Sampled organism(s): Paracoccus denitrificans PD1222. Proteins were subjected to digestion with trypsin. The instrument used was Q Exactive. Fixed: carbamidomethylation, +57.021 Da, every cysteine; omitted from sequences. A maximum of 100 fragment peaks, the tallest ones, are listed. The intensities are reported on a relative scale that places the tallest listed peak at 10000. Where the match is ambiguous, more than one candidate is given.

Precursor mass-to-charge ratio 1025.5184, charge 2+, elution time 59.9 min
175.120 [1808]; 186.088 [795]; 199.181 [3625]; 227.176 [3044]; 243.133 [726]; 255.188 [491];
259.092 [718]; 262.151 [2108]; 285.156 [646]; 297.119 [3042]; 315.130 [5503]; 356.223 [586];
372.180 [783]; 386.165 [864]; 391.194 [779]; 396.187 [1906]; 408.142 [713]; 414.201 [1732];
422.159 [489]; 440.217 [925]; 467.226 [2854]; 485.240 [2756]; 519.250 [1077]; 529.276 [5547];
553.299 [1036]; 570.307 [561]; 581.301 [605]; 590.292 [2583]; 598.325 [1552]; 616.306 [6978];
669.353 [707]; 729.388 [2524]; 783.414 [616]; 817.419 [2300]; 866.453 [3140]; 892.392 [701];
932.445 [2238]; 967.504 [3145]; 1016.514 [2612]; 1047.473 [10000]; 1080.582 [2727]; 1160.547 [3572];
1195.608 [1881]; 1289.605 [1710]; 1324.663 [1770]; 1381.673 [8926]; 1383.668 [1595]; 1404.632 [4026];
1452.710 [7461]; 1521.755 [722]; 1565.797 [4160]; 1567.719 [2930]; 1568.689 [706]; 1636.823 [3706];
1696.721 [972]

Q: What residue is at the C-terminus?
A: Arginine, written R.

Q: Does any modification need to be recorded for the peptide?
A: No, there is none to report.

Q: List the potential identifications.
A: EGQVALAGEDITHLSPQER
Reliability: 99%

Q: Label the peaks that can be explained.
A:
ion	m/z
y1	175.120
internal GQ	186.088
internal GQV	285.156
b3-H2O	297.119
b3	315.130
b4-H2O	396.187
b4	414.201
b5-H2O	467.226
b5	485.240
y4	529.276
b6-NH3	581.301
b6	598.325
y5	616.306
b7	669.353
y6	729.388
y14++	783.414
y7	866.453
y8	967.504
precursor-H2O++	1016.514
y9	1080.582
y10	1195.608
y11	1324.663
y12	1381.673
y13	1452.710
b15	1521.755
y14	1565.797
y15	1636.823

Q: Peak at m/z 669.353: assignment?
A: You are looking at b7 at m/z 669.353, which corresponds to the first 7 residues (EGQVALA), charge 1+.